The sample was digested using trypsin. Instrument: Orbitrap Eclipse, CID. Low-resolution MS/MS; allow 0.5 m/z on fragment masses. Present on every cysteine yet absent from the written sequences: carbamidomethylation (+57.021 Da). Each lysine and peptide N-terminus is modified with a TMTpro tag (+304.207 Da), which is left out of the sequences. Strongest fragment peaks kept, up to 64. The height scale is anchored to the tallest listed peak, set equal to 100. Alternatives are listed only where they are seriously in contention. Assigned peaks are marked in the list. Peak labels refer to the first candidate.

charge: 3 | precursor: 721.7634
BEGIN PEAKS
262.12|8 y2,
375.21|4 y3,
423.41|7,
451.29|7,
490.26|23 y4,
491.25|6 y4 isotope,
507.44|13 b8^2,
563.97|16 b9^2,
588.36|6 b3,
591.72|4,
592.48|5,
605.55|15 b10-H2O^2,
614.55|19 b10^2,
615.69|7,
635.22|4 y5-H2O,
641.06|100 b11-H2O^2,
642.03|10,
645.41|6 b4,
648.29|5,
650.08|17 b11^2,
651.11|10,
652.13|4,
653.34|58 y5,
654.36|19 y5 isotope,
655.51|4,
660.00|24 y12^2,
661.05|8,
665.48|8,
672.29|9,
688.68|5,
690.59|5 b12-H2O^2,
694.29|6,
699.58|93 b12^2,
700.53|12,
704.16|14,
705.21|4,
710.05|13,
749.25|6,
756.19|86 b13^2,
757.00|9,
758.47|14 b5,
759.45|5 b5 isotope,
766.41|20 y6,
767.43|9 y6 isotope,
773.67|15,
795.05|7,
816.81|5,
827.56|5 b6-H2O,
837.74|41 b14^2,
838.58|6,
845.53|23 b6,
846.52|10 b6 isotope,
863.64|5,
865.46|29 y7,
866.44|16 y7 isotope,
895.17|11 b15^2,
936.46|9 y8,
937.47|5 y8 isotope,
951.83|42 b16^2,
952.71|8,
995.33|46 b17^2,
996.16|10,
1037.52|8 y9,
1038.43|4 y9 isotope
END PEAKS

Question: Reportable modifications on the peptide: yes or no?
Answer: No, nothing to report.

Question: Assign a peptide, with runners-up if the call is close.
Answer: {"LAVGLSPALTAVLYDLSR": 0.99}

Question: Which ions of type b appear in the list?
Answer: b3, b4, b5, b6, b8, b9, b10, b11, b12, b13, b14, b15, b16 and b17.

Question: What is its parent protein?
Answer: Serine/threonine-protein kinase mTOR (MTOR, P42345), residues 509 to 526.